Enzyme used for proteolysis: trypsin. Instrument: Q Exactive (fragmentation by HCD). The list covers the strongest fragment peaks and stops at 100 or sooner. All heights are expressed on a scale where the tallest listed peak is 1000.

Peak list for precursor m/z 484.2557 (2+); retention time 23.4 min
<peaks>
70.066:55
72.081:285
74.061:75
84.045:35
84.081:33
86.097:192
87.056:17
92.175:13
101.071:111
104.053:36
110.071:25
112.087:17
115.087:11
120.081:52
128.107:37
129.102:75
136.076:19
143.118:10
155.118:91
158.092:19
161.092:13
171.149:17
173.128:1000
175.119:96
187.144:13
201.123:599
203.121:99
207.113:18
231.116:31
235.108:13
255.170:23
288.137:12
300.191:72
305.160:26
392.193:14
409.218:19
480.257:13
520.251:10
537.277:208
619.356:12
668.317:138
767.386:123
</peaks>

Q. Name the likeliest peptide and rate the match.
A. TVVMGASFR, 99%

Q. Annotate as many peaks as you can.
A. y1 +R 175.119, y3 +SF 409.218, y4 +A 480.257, y5 +G 537.277, y6 +M 668.317, y7 +V 767.386, b2 +TV 201.123, b3 +V 300.191, y1-NH3 158.092, y2-NH3 305.160, y3-NH3 392.193, y5-NH3 520.251, a1 74.061, a2 173.128, int. VM-CO 203.121, int. SF-CO 207.113, int. VM 231.116, int. SF 235.108, int. VMG 288.137, immonium V 72.081, immonium M 104.053, immonium R-NH3 112.087, immonium F 120.081

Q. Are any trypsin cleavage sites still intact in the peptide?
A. Count: 0.

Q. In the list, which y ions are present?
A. y1, y3, y4, y5, y6 and y7.